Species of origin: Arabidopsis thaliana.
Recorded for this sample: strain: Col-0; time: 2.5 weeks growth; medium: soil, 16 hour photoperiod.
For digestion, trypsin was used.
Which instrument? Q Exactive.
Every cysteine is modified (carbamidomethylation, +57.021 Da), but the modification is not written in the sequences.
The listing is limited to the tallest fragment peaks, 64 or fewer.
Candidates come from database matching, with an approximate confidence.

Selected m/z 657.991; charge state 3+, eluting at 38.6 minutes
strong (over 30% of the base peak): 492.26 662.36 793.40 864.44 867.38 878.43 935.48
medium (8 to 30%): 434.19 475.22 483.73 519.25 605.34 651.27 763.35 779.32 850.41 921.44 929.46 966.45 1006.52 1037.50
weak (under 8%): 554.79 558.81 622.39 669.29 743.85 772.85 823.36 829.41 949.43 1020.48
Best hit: LTGITGGDQVAAAMGIYGPR + an aluminium ion in place of three protons (+23.958 Da) (site open) (40%) / none of these (60%)
Labelled peaks:
m/z 475.22: y4-NH3
m/z 492.26: y4
m/z 605.34: y5
m/z 662.36: y6
m/z 743.85: y15++
m/z 793.40: y7
m/z 864.44: y8
m/z 867.38: b9
m/z 921.44: y19-NH3++
m/z 935.48: y9
m/z 949.43: b10-NH3
m/z 966.45: b10
m/z 1006.52: y10
m/z 1037.50: b11